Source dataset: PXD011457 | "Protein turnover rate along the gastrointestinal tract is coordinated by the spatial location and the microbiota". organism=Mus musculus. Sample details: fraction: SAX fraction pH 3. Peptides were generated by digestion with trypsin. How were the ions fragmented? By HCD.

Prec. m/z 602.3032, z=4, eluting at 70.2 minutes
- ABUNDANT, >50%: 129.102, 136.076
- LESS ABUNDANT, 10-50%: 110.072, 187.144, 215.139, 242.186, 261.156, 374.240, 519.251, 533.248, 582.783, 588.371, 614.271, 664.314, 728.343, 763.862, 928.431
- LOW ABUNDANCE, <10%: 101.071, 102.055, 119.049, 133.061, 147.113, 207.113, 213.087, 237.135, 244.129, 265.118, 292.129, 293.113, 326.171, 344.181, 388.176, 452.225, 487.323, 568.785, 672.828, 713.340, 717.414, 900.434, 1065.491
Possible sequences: {"C[+57.0215]RAPEVSQHVYQAYETILKN": "99%"}
Modifications: carbamidomethylation on C1
Calculated mass: 2405.1798 Da
Precursor error: +1.6 ppm
Intensity explained: 80%
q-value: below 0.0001
Source protein: AP-1 complex subunit beta-1 (Ap1b1, O35643)
Organism: Mus musculus
Order taken from the database: C1-A3, P4-E5, S7-Q8
Peak assignments:
133.06	y1
261.16	y2
374.24	y3
487.32	y4
588.37	y5
717.41	y6
388.18	b3
614.27	b5
713.34	b6
928.43	b8
1065.49	b9
533.25	b9²⁺
582.78	b10²⁺
664.31	b11²⁺
728.34	b12²⁺
763.86	b13²⁺
244.13	y2-NH3
900.43	a8
187.14	internal-TI-CO
215.14	internal-TI
237.14	internal-HV
242.19	internal-LK
265.12	internal-YE-CO
292.13	internal-YQ
293.11	internal-YE
326.17	internal-PEV
344.18	internal-ETI
452.23	internal-VSQH
101.07	immonium Q
102.06	immonium E
110.07	immonium H
136.08	immonium Y